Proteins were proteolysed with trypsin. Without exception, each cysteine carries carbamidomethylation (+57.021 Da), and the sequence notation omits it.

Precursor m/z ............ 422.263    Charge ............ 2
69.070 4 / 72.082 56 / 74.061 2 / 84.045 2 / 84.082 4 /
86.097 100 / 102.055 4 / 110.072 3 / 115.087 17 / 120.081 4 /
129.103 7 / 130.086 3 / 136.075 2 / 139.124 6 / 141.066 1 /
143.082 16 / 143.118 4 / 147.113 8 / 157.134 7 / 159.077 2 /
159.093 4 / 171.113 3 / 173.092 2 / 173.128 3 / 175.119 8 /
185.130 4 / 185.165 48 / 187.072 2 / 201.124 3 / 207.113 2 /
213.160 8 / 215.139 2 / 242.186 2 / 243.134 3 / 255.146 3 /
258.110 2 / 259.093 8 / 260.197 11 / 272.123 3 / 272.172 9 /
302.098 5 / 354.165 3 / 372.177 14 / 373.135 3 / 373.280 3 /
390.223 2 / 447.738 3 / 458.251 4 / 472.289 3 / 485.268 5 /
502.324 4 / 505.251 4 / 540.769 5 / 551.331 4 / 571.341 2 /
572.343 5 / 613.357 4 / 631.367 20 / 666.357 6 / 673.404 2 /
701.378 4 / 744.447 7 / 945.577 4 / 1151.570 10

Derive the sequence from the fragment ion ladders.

The precursor ion at m/z 422.263 carries charge 2+, so its neutral mass is 842.511 Da.

y series (read from the C-terminus; start 19.018, water plus a proton):
y1 147.113: +128.095 = K
y2 260.197: +113.084 = L/I
y3 373.280: +113.083 = L/I
y4 502.324: +129.044 = E
y5 631.367: +129.043 = E
y6 744.447: +113.080 = L/I
Gap from the last y ion to MH+: 99.07 = V

Match = VIEEIIK, mass (calc.) = 842.511 Da. Telling L from I takes more than these masses.

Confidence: secure
Peak labels: 72.082 [V immonium], 84.045 [E-18 immonium], 84.082 [K-17 immonium], 86.097 [L/I immonium], 102.055 [E immonium], 129.103 [y1-18], 130.086 [y1-17], 147.113 [y1], 185.165 [a2], 213.160 [b2], 215.139 [internal IE-28], 242.186 [y2-18], 243.134 [internal IE], 259.093 [internal EE], 260.197 [y2], 354.165 [internal IEE-18], 372.177 [internal IEE], 373.280 [y3], 502.324 [y4], 613.357 [y5-18], 631.367 [y5], 744.447 [y6]